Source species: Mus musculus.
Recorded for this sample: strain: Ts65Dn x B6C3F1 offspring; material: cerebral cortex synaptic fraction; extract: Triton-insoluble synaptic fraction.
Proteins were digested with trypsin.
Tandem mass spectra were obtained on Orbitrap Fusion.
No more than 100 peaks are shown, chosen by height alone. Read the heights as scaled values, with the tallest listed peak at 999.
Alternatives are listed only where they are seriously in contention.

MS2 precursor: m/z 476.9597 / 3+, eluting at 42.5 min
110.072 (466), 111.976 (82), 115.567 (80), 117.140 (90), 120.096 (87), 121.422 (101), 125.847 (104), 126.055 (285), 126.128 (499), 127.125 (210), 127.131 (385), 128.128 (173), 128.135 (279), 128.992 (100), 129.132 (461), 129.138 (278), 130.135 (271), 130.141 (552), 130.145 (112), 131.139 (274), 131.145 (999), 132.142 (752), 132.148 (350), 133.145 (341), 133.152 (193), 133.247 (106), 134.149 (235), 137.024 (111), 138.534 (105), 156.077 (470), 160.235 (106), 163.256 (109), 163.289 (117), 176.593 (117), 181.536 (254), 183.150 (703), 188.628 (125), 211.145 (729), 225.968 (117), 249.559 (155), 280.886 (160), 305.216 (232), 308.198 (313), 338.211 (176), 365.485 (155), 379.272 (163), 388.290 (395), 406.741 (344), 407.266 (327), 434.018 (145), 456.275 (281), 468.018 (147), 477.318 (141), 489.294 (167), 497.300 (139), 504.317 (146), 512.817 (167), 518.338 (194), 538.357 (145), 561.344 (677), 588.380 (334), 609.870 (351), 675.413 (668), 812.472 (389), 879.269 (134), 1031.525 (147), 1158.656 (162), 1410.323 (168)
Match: IPPPLVHSK(tmtpro)H [very strong]
Chemical formula: C61[13C]7H110N16[15N]2O15
Mass error: -0.1 ppm
Matched intensity: 74%
Bond coverage: 8 of 9
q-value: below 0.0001
Measured neutral mass: 1427.857 Da
What each peak is: imm H 110.072, tag reporter 126.128, tag reporter 127.125, tag reporter 127.131, tag reporter 128.128, tag reporter 128.135, tag reporter 129.132, tag reporter 129.138, tag reporter 130.135, tag reporter 130.141, tag reporter 130.145, tag reporter 131.139, tag reporter 131.145, tag reporter 132.142, tag reporter 132.148, tag reporter 133.145, tag reporter 133.152, tag reporter 134.149, y1 156.077, a2 183.150, b2 211.145, tag ion 305.216, b3 308.198, y3^2+ 338.211, y4^2+ 406.741, internal-PPLV 407.266, y5^2+ 456.275, internal-PPPLV 504.317, y6^2+ 512.817, b5 518.338, y7^2+ 561.344, y2 588.380, y8^2+ 609.870, y3 675.413, y4 812.472